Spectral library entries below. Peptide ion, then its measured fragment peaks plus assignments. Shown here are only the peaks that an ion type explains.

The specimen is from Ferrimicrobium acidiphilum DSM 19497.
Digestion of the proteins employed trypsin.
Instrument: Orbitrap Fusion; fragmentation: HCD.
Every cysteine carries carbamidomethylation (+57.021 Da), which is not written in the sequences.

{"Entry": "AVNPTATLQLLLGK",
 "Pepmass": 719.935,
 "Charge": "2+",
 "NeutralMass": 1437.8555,
 "mzs": [143.118, 147.113, 171.113, 184.108, 199.108, 204.135, 212.103, 214.118, 285.156, 317.219, 430.302, 520.332, 543.389, 568.857, 577.864, 625.880, 634.884, 671.448, 710.929, 711.427, 784.531, 885.580, 956.616, 1009.579, 1057.664, 1136.697, 1154.718, 1268.760],
 "intensities": [19, 3, 25, 2, 2, 11, 6, 4, 21, 11, 6, 4, 6, 8, 63, 18, 30, 10, 4, 5, 12, 28, 28, 2, 20, 7, 100, 19],
 "annotation": ["a2", "y1", "b2", "NP-CO internal", "PT internal", "y2", "NP internal", "VN internal", "b3", "y3", "y4", "y10-H2O^2+", "y5", "y11-H2O^2+", "y11^2+", "y12-H2O^2+", "y12^2+", "y6", "parent-H2O^2+", "parent-NH3^2+", "y7", "y8", "y9", "b10", "y10", "y11-H2O", "y11", "y12"]}
Estimated probability: 0.99

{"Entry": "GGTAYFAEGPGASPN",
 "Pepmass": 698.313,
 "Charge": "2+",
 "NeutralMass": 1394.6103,
 "mzs": [133.061, 157.097, 185.092, 198.087, 213.087, 216.098, 230.114, 269.125, 283.143, 287.136, 311.138, 313.151, 317.146, 370.173, 382.177, 405.179, 422.205, 432.190, 450.199, 524.249, 542.259, 569.269, 579.260, 581.269, 582.260, 597.269, 599.281, 650.294, 728.322, 779.336, 781.350, 797.354, 799.358, 836.368, 854.370, 946.425, 1061.472, 1079.483, 1148.503, 1166.518],
 "intensities": [5, 3, 4, 6, 10, 5, 100, 9, 3, 8, 3, 4, 24, 10, 3, 4, 4, 7, 7, 5, 16, 3, 9, 6, 4, 4, 31, 5, 6, 6, 4, 4, 6, 3, 3, 3, 5, 6, 9, 7],
 "annotation": ["y1", "SP-CO internal", "SP internal", "b3-H2O", "y2-NH3", "b3", "y2", "b4-H2O", "GPGA internal", "b4", "YF internal", "PGAS internal", "y3", "y4-H2O", "AYF internal", "FAEG internal", "a5", "b5-H2O", "b5", "y6-H2O", "y6", "a6", "b6-H2O", "y7-H2O", "y7-NH3", "b6", "y7", "b7-H2O", "y8", "b8-H2O", "y9-H2O", "b8", "y9", "b9-H2O", "b9", "y10", "b12-H2O", "b12", "b13-H2O", "b13"]}
Estimated probability: 0.99

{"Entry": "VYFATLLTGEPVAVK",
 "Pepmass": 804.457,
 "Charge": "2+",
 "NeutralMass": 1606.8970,
 "mzs": [136.075, 147.113, 235.144, 246.182, 263.140, 268.166, 302.151, 317.221, 320.161, 410.212, 481.252, 513.341, 564.287, 677.363, 699.406, 790.459, 800.456, 913.540, 1026.626, 1127.670, 1198.698, 1345.768],
 "intensities": [21, 7, 32, 8, 30, 10, 6, 10, 9, 16, 8, 36, 10, 19, 51, 8, 62, 100, 44, 47, 26, 20],
 "annotation": ["Y immonium", "y1", "a2", "y2", "b2", "PVA internal", "FAT-H2O internal", "y3", "FAT internal", "b3", "b4", "y5", "b5-H2O", "b6-H2O", "y7", "b7-H2O", "y8", "y9", "y10", "y11", "y12", "y13"]}
Estimated probability: 0.99

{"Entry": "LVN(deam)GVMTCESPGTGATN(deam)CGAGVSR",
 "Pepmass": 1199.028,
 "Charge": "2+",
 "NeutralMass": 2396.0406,
 "mzs": [175.120, 185.166, 213.161, 262.152, 272.126, 371.193, 377.116, 385.210, 403.167, 418.242, 456.284, 478.164, 484.279, 489.279, 522.173, 546.302, 615.320, 653.304, 698.355, 706.332, 716.370, 821.359, 876.396, 922.408, 1005.443, 1050.467, 1074.465, 1075.453, 1083.951, 1092.470, 1151.514, 1190.034, 1208.538, 1287.572, 1305.587, 1347.583, 1374.604, 1392.620, 1503.657, 1504.636, 1521.662, 1664.663, 1681.685, 1782.732, 1913.771],
 "intensities": [3, 3, 3, 7, 9, 3, 3, 12, 3, 8, 7, 2, 7, 3, 2, 9, 5, 2, 3, 32, 2, 18, 2, 15, 3, 19, 6, 4, 2, 6, 7, 4, 10, 5, 100, 2, 4, 37, 4, 3, 17, 2, 22, 26, 21],
 "annotation": ["y1", "a2", "b2", "y2", "VN(deam)G internal", "VN(deam)GV internal", "CES internal", "b4", "N(deam)GVM internal", "y4", "a5", "TCES internal", "b5", "y5", "MTCE internal", "y6", "b6", "y14^2+", "b7-H2O", "y7", "b7", "y8", "b8", "y9", "b9", "y11", "b10-H2O", "b10-NH3", "y22-H2O^2+", "b10", "y12", "parent-H2O^2+", "y13", "y14-H2O", "y14", "b13", "y15-H2O", "y15", "y16-H2O", "y16-NH3", "y16", "y17-NH3", "y17", "y18", "y19"]}
Estimated probability: 0.95